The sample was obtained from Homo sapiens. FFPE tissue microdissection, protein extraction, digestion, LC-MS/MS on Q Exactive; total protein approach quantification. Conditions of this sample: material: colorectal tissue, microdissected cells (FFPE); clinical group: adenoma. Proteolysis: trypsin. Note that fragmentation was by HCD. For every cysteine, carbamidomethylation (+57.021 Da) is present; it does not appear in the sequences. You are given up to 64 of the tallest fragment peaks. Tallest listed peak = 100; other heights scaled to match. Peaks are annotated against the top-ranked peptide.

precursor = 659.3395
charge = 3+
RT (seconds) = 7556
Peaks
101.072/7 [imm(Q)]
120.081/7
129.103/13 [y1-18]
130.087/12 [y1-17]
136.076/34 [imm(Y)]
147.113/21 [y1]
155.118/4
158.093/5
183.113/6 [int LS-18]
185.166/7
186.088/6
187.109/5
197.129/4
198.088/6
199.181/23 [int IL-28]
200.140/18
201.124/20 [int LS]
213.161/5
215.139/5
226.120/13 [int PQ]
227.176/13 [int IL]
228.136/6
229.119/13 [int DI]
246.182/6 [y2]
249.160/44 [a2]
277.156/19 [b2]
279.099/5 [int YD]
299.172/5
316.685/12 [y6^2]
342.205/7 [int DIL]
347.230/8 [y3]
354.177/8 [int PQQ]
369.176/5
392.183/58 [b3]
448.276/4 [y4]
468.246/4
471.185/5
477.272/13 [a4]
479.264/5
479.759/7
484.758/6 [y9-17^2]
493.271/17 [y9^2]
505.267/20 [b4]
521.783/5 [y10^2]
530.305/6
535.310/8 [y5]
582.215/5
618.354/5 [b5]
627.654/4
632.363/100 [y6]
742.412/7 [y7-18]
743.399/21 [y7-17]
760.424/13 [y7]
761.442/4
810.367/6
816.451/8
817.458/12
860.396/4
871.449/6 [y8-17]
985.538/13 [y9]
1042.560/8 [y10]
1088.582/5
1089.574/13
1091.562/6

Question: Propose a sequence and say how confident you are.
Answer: IYDILSDNGPQQPSTTVK (99%)